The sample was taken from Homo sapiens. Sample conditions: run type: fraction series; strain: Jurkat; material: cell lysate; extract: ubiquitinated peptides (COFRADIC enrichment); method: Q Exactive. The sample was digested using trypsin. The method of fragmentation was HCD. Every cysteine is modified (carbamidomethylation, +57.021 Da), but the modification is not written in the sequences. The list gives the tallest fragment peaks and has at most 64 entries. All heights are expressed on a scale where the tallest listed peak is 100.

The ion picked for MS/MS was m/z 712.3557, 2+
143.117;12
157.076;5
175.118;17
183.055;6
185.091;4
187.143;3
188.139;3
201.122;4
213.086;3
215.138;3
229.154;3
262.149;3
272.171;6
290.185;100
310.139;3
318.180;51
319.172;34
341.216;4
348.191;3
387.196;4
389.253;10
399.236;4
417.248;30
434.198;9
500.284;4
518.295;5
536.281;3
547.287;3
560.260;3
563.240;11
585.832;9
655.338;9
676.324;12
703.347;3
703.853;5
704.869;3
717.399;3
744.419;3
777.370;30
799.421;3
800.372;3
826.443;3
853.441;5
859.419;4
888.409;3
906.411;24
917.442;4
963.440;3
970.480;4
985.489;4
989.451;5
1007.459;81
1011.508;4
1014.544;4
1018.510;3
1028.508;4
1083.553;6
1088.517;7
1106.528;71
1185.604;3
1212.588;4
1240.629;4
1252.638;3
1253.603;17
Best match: [+42.0106]-KFVTETLEDGSR
Confidence: 75%
Also possible: K[+42.0106]FVTETLEDGSR, probability 25%
The doubt is over which residue is modified.
Species: Homo sapiens
Ion assignments, assuming the first:
290.185	a2
1007.459	y9
1106.528	y10
318.180	b2
319.172	y3
417.248	b3
777.370	y7
906.411	y8
175.118	y1
1253.603	y11
143.117	a1
676.324	y6
563.240	y5
389.253	a3
434.198	y4
1088.517	b9-NH3
989.451	y9-H2O
518.295	b4
703.853	prec-H2O^2+ isotope
399.236	b3-H2O
500.284	b4-H2O
201.122	VT internal
187.143	TL-CO internal
348.191	FVT internal
888.409	y8-H2O
215.138	TL internal
262.149	y2
703.347	prec-H2O^2+